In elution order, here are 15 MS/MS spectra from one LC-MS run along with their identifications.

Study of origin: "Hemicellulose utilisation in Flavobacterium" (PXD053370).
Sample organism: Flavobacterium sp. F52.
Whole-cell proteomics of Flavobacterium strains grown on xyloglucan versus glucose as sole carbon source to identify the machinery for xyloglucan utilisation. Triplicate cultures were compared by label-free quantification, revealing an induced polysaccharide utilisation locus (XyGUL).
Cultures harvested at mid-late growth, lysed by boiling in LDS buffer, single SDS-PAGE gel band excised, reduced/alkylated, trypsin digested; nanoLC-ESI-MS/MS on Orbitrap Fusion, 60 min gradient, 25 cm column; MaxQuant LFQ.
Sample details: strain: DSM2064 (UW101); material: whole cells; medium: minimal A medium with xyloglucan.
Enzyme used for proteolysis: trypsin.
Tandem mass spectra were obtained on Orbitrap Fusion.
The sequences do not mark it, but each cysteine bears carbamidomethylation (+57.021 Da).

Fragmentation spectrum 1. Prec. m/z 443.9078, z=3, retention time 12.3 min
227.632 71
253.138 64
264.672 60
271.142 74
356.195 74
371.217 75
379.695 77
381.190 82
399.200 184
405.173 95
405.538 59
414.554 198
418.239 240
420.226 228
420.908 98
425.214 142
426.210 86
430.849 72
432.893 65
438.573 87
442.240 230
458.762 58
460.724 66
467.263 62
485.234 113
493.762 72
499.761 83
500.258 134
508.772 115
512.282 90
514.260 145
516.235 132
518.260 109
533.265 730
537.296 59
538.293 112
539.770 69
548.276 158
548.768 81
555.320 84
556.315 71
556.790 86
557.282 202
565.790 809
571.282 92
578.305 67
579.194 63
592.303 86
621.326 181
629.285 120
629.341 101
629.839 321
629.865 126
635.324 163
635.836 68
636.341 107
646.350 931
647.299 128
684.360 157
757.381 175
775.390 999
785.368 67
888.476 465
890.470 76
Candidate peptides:
- AKNQLELDRDK - 0.99
Modified residues: none | Residues whose order the peaks leave open: R9-D10
Fragment matches:
  418.239 y3 +RDK
  533.265 y4 +D
  646.350 y5 +L
  775.390 y6 +E
  888.476 y7 +L
  508.772 y8++ +Q
  565.790 y9++ +N
  629.839 y10++ +K
  420.226 y10+++
  442.240 b4
  555.320 b5 +L
  684.360 b6 +E
  592.303 b10++
  516.235 y4-NH3
  757.381 y6-H2O
  499.761 y8-H2O++
  500.258 y8-NH3++
  556.790 y9-H2O++
  557.282 y9-NH3++
  621.326 y10-NH3++
  425.214 b4-NH3
  538.293 b5-NH3
  485.234 NQLE internal
  514.260 ELDR internal

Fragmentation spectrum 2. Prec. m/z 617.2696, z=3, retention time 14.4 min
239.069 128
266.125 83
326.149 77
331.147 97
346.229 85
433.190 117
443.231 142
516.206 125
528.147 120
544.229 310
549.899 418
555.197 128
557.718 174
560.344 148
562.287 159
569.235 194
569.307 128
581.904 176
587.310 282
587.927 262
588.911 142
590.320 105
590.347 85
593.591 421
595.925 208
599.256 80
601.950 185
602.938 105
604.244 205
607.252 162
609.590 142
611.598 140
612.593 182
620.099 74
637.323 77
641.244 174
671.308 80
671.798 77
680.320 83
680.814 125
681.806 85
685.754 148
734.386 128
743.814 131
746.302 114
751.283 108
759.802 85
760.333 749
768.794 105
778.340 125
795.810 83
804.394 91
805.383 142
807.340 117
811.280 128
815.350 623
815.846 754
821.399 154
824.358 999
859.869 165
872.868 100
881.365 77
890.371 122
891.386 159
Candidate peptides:
- AMQCQHSGESFGANTPK - 0.90
Modified residues: only the fixed ones | Residues whose order the peaks leave open: Q5-E9, G12-K17
Fragment matches:
  587.310 y6
  734.386 y7 +F
  821.399 y8 +S
  680.320 y13++
  760.333 y14++ +C
  824.358 y15++ +Q
  593.591 y16+++ +M
  331.147 b3 +AMQ
  569.307 y6-H2O
  804.394 y8-NH3
  671.308 y13-H2O++
  671.798 y13-NH3++
  815.350 y15-H2O++
  815.846 y15-NH3++
  881.365 y16-NH3++
  611.598 precursor-NH3+++

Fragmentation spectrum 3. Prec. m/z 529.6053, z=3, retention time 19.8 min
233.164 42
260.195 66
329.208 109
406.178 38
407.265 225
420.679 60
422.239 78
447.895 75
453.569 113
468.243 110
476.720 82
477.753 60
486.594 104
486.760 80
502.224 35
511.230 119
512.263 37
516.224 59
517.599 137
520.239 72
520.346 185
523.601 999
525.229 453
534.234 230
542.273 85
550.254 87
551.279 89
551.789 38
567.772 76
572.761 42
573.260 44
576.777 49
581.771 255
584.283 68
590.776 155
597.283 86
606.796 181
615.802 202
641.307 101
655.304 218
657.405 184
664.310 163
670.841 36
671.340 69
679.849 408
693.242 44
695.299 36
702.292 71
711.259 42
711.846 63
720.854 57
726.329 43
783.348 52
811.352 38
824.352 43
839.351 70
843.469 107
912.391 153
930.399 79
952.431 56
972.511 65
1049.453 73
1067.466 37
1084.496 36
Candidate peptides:
- EVKEEEGEHIFIK - 0.95
Modified residues: none | Residues whose order the peaks leave open: G7-E8
Fragment matches:
  260.195 y2 +IK
  407.265 y3 +F
  520.346 y4 +I
  657.405 y5 +H
  329.208 y5++
  843.469 y7 +GE
  422.239 y7++
  972.511 y8 +E
  486.760 y8++
  551.279 y9++ +E
  615.802 y10++ +E
  679.849 y11++ +K
  453.569 y11+++
  486.594 y12+++ +V
  930.399 b8
  1067.466 b9 +H
  534.234 b9++
  590.776 b10++ +I
  664.310 b11++ +F
  720.854 b12++ +I
  477.753 y8-H2O++
  542.273 y9-H2O++
  606.796 y10-H2O++
  670.841 y11-H2O++
  671.340 y11-NH3++
  468.243 b4-H2O
  597.283 b5-H2O
  726.329 b6-H2O
  783.348 b7-H2O
  912.391 b8-H2O
  1049.453 b9-H2O
  525.229 b9-H2O++
  581.771 b10-H2O++
  655.304 b11-H2O++
  711.846 b12-H2O++
  523.601 precursor-H2O+++

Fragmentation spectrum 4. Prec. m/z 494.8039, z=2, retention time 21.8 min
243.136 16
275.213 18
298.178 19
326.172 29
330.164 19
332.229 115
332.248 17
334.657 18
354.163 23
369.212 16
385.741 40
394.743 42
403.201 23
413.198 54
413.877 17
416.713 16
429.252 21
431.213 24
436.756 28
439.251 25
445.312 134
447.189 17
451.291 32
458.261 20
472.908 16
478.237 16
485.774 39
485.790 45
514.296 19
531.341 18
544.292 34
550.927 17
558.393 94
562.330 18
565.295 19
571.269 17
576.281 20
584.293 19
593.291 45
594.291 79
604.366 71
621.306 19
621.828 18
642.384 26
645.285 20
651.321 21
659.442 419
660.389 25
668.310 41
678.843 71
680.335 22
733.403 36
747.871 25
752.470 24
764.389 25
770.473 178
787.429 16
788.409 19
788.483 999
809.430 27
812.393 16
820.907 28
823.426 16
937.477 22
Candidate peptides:
- SIETLIGKK - 0.99
Modified residues: none | Residues whose order the peaks leave open: none
Fragment matches:
  275.213 y2 +KK
  332.229 y3 +G
  445.312 y4 +I
  558.393 y5 +L
  659.442 y6 +T
  788.483 y7 +E
  394.743 y7++
  451.291 y8++ +I
  330.164 b3 +SIE
  431.213 b4 +T
  544.292 b5 +L
  770.473 y7-H2O
  385.741 y7-H2O++
  413.198 b4-H2O

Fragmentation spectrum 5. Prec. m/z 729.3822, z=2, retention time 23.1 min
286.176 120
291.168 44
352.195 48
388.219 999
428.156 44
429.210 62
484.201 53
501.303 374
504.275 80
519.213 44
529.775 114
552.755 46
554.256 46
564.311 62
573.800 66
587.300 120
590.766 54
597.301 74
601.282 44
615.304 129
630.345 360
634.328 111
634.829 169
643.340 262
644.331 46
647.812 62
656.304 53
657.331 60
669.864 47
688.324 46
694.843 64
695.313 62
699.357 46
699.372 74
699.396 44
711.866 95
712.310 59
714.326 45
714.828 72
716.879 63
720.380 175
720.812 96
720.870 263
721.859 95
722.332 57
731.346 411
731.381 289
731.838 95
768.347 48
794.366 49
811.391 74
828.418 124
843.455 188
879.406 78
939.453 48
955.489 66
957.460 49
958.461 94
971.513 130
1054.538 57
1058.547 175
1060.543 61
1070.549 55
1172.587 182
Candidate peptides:
- TALNSQNVELPSGK - 0.99
Modified residues: none | Residues whose order the peaks leave open: T1-A2, N7-V8, S12-K14
Fragment matches:
  291.168 y3 +SGK
  388.219 y4 +P
  501.303 y5 +L
  630.345 y6 +E
  843.455 y8 +NV
  971.513 y9 +Q
  1058.547 y10 +S
  529.775 y10++
  1172.587 y11 +N
  643.340 y12++ +L
  286.176 b3 +TAL
  615.304 b6 +NSQ
  828.418 b8 +NV
  957.460 b9 +E
  1070.549 b10 +L
  634.328 y12-H2O++
  634.829 y12-NH3++
  597.301 b6-H2O
  811.391 b8-NH3
  939.453 b9-H2O
  720.380 precursor-H2O++
  720.870 precursor-NH3++
  429.210 SQNV internal

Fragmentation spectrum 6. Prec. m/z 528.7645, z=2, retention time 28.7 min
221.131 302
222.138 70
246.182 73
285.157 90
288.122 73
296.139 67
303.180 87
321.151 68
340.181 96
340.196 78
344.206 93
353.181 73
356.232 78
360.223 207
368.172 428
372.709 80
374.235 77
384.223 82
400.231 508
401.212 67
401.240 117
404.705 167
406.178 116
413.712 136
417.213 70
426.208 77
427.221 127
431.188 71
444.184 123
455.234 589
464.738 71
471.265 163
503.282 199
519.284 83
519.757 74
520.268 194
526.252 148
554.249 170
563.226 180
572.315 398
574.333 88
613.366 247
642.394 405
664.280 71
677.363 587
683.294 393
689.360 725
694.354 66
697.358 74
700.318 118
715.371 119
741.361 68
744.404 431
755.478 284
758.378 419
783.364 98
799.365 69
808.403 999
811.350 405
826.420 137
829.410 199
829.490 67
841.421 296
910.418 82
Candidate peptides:
- TFMM[+15.9949]GLNVK - 0.95
Modified residues: oxidation on M4 | Residues whose order the peaks leave open: T1-F2, M4-L6
Fragment matches:
  246.182 y2 +VK
  360.223 y3 +N
  677.363 y6 +M[+15.9949]GL
  808.403 y7 +M
  404.705 y7++
  811.350 b7
  910.418 b8 +V
  613.366 y6-CH4SO
  744.404 y7-CH4SO
  372.709 y7-CH4SO++
  221.131 a2
  519.757 precursor-H2O++
  285.157 GLN internal
  384.223 GLNV internal

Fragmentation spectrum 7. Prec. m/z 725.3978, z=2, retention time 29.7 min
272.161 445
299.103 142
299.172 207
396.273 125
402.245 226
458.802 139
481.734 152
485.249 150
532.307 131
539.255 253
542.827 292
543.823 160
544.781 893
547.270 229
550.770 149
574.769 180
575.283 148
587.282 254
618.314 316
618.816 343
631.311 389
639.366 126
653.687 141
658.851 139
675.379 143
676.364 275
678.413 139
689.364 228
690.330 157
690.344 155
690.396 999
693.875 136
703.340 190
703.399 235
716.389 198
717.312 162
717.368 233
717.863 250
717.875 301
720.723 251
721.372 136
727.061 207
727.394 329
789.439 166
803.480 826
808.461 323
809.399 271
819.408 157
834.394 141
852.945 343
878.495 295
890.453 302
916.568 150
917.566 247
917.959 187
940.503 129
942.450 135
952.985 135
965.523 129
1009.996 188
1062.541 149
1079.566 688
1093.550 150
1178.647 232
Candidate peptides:
- TAVVNSAEGLYVVK - 0.90
Modified residues: none | Residues whose order the peaks leave open: T1-A2, A7-E8, G9-K14
Fragment matches:
  678.413 y6
  878.495 y8 +AE
  965.523 y9 +S
  1079.566 y10 +N
  1178.647 y11 +V
  639.366 y12++ +V
  272.161 b3 +TAV
  789.439 y7-H2O
  1062.541 y10-NH3
  716.389 precursor-H2O++

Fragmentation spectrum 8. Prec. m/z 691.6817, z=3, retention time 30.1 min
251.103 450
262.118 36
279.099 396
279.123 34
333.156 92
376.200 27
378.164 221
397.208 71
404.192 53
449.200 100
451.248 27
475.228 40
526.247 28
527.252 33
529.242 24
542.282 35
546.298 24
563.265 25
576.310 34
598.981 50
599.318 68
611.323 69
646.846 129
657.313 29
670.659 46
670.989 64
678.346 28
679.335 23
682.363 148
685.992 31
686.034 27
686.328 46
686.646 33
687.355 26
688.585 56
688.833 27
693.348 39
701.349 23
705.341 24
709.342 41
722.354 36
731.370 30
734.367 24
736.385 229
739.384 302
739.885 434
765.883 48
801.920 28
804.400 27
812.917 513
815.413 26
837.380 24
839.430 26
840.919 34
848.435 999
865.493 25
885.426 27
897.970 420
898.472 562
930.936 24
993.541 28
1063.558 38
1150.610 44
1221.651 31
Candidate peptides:
- DYVAFNAAASAQKPLEYSK - 0.99
Modified residues: none | Residues whose order the peaks leave open: D1-Y2, A11-K13, P14-L15, Y17-K19
Fragment matches:
  397.208 y3 +YSK
  526.247 y4 +E
  736.385 y6 +PL
  1063.558 y9 +AQK
  1150.610 y10 +S
  1221.651 y11 +A
  611.323 y11++
  646.846 y12++ +A
  682.363 y13++ +A
  739.384 y14++ +N
  812.917 y15++ +F
  848.435 y16++ +A
  897.970 y17++ +V
  598.981 y17+++
  279.099 b2 +DY
  378.164 b3 +V
  449.200 b4 +A
  804.400 y15-NH3++
  839.430 y16-H2O++
  709.342 b14-NH3++
  765.883 b15-NH3++
  251.103 a2
  685.992 precursor-NH3+++
  262.118 FN internal
  333.156 AFN internal
  404.192 AFNA internal
  599.318 y17+++ isotope
  686.328 precursor-NH3+++ isotope
  739.885 y14++ isotope
  898.472 y17++ isotope

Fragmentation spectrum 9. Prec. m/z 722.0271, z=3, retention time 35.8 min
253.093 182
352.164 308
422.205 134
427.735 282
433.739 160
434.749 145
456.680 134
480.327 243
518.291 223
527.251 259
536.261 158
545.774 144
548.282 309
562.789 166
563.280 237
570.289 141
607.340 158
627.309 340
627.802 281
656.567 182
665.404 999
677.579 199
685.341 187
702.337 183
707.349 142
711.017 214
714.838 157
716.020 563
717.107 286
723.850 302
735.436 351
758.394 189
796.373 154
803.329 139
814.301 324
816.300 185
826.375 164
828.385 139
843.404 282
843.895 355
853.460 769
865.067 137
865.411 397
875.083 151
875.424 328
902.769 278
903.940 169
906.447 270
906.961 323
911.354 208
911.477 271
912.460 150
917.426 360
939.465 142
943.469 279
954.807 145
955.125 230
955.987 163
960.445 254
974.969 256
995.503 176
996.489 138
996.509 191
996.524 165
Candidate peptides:
- RPLIANMDEEEMKEFIAK - 0.99
Modified residues: none | Residues whose order the peaks leave open: R1-I4, A5-N6, M7-D8, I16-K18
Fragment matches:
  607.340 y5
  735.436 y6 +K
  433.739 y7++ +M
  562.789 y9++ +EE
  627.309 y10++ +E
  480.327 b4
  665.404 b6 +AN
  911.477 b8 +MD
  843.895 b14++
  917.426 b15++ +F
  995.503 y17-H2O++
  716.020 precursor-H2O+++
  518.291 KEFI internal

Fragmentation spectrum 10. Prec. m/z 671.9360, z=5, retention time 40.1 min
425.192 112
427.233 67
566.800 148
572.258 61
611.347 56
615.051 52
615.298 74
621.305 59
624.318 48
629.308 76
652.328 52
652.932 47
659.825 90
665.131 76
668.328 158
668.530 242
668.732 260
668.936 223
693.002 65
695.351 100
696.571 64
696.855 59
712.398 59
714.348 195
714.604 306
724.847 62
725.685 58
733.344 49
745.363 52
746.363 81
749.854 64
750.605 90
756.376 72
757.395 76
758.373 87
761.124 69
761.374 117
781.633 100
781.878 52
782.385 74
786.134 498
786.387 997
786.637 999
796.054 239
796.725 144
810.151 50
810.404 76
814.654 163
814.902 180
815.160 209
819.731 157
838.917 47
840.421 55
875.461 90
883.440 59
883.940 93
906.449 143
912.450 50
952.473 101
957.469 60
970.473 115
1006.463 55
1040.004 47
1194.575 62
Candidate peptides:
- TLTWHFIAPNVHDFTWAADKEYTHDIVK - 0.99
Modified residues: none | Residues whose order the peaks leave open: T1-H5, P9-N10, V11-D13, T15-W16, K20-E21, H24-K28
Fragment matches:
  611.347 y5
  712.398 y6 +T
  875.461 y7 +Y
  566.800 y9++ +KE
  624.318 y10++ +D
  659.825 y11++ +A
  695.351 y12++ +A
  838.917 y14++ +TW
  912.450 y15++ +F
  725.685 y18+++ +VHD
  796.054 y20+++ +PN
  819.731 y21+++ +A
  906.449 y23+++ +FI
  786.387 b6
  840.421 b14++
  621.305 b5-H2O
  758.373 b13-NH3++
  668.328 precursor-H2O^5
  668.530 precursor-NH3^5
  425.192 TWH internal
  572.258 TWHF internal
  668.732 precursor-NH3^5 isotope
  668.936 precursor-NH3^5 2nd isotope

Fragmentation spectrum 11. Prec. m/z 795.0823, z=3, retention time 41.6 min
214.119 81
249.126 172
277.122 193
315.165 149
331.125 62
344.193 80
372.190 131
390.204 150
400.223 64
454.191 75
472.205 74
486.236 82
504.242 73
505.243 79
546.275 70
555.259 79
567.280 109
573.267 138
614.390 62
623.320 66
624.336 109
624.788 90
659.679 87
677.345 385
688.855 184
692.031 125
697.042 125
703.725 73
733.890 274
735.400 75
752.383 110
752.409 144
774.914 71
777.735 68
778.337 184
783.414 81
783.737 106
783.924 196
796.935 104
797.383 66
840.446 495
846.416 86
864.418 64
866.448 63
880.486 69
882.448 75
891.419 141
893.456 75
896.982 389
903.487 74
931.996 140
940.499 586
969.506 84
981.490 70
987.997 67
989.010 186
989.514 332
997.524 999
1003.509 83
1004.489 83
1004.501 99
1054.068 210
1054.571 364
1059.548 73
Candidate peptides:
- EFINSLNVLSQEEKEYLLSK - 0.90
Modified residues: none | Protein match: acyl-CoA oxidase (NU08_1967, A0A444VZW2) | Protein positions: 32-51 | Residues whose order the peaks leave open: E1-F2, S10-K14, E15-K20
Fragment matches:
  752.409 y6
  677.345 y11++
  733.890 y12++ +L
  783.414 y13++ +V
  840.446 y14++ +N
  896.982 y15++ +L
  940.499 y16++ +S
  997.524 y17++ +N
  1054.068 y18++ +I
  277.122 b2 +EF
  390.204 b3 +I
  504.242 b4 +N
  735.400 y6-NH3
  774.914 y13-NH3++
  931.996 y16-NH3++
  989.010 y17-NH3++
  372.190 b3-H2O
  486.236 b4-H2O
  573.267 b5-H2O
  249.126 a2
  214.119 NV internal
  315.165 INS internal
  989.514 y17-NH3++ isotope
  1054.571 y18++ isotope

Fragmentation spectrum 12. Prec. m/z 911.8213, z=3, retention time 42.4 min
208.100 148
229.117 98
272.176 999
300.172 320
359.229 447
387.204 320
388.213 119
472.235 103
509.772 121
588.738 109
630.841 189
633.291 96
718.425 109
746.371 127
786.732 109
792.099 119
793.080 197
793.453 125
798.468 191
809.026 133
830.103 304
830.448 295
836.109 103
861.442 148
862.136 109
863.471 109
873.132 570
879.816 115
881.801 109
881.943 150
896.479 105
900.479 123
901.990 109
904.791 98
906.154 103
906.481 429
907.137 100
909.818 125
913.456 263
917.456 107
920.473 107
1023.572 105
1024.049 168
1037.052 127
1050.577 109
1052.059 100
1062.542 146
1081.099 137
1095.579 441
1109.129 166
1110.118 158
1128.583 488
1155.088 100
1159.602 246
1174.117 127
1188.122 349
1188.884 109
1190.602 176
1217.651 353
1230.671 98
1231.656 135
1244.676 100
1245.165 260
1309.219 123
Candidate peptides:
- WISMGIEAANHAPIQKPFNLGVIQV - 0.90
Modified residues: none | Residues whose order the peaks leave open: W1-I2, M4-I6, E7-I14, Q15-V22, Q24-V25
Fragment matches:
  359.229 y3 +IQV
  1023.572 y19++
  1174.117 y22++ +MGI
  1217.651 y23++ +S
  300.172 b2 +WI
  387.204 b3 +S
  746.371 b14++
  1188.122 b22++
  1244.676 b23++ +I
  229.117 y2-NH3
  718.425 y13-NH3++
  272.176 a2
  906.154 precursor-NH3+++

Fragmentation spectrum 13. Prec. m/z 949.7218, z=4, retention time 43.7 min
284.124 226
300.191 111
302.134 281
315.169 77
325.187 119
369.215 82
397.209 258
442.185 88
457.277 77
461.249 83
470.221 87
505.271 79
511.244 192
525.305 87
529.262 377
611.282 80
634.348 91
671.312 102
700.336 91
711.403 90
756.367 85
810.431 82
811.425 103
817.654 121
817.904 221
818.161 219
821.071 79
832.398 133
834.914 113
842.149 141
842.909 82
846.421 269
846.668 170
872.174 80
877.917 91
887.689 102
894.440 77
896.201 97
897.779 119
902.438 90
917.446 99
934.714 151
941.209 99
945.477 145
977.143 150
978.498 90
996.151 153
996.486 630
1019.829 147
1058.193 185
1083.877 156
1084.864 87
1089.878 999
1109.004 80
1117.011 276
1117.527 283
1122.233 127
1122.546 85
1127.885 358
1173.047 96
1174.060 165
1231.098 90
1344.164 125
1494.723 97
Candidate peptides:
- DVSINPLAGSGVLDLIGYNYAHQTFEHHLENFPK - 0.90
Modified residues: none | Residues whose order the peaks leave open: D1-V2, P6-L7, S10-L15, I16-Y18, N19-A21, H22-E30, N31-K34
Fragment matches:
  505.271 y4
  832.398 y13++
  671.312 y16+++ +NYA
  1173.047 y19++ +IGY
  977.143 y25+++
  996.151 y26+++ +G
  1019.829 y27+++ +A
  1089.878 y29+++ +PL
  1127.885 y30+++ +N
  896.201 y32++++ +SI
  302.134 b3 +DVS
  529.262 b5 +IN
  810.431 b8 +PLA
  284.124 b3-H2O
  397.209 b4-H2O
  511.244 b5-H2O
  945.477 precursor-NH3++++
  300.191 VSI internal
  325.187 INP internal

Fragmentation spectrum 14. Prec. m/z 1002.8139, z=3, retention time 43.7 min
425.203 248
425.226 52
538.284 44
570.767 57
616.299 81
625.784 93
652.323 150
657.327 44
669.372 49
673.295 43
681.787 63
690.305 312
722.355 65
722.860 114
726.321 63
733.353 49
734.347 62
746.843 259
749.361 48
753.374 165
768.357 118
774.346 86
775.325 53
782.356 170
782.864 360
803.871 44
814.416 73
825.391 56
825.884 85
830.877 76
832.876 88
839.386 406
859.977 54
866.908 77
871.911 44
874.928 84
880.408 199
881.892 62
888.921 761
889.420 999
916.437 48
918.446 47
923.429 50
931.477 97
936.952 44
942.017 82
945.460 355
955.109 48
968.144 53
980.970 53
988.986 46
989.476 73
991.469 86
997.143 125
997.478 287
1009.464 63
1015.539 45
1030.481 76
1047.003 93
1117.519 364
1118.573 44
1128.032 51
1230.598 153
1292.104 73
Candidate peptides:
- YFTHTGGMLNQELANVISNYTNIYDK - 0.99
Modified residues: none | Residues whose order the peaks leave open: Y1-Q11, Y24-K26
Fragment matches:
  425.203 y3 +YDK
  538.284 y4 +I
  652.323 y5 +N
  753.374 y6 +T
  916.437 y7 +Y
  1030.481 y8 +N
  1117.519 y9 +S
  1230.598 y10 +I
  722.355 y12++ +NV
  814.416 y14++ +LA
  625.784 b11++
  690.305 b12++ +E
  746.843 b13++ +L
  782.356 b14++ +A
  839.386 b15++ +N
  888.921 b16++ +V
  945.460 b17++ +I
  988.986 b18++ +S
  749.361 y13-NH3++
  991.469 y17-NH3++
  681.787 b12-NH3++
  830.877 b15-NH3++
  880.408 b16-NH3++
  936.952 b17-NH3++
  997.143 precursor-NH3+++
  722.860 y12++ isotope
  889.420 b16++ isotope
  997.478 precursor-NH3+++ isotope

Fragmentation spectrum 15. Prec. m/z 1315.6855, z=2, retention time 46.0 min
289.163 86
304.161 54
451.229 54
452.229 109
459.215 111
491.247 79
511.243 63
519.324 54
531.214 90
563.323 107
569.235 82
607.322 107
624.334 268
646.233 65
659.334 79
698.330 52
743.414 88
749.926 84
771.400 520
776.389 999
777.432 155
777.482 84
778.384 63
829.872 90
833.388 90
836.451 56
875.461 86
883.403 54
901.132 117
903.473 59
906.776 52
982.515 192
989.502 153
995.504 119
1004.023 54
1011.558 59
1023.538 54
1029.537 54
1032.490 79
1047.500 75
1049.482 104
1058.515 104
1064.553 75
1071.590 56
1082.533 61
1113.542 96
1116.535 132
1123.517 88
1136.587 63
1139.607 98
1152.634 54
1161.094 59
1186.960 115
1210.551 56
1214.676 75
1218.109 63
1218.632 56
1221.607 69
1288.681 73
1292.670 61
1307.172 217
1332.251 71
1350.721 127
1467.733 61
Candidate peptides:
- VPNAEIFPISALQNFNVPEVFER - 0.90
Modified residues: none | Residues whose order the peaks leave open: V1-I6, P8-A11, L12-F15, P18-V20, E22-R23
Fragment matches:
  304.161 y2 +ER
  451.229 y3 +F
  776.389 y6 +PEV
  875.461 y7 +V
  989.502 y8 +N
  1004.023 y17++
  624.334 b6
  771.400 b7 +F
  1139.607 b11
  995.504 y17-NH3++
  1307.172 precursor-NH3++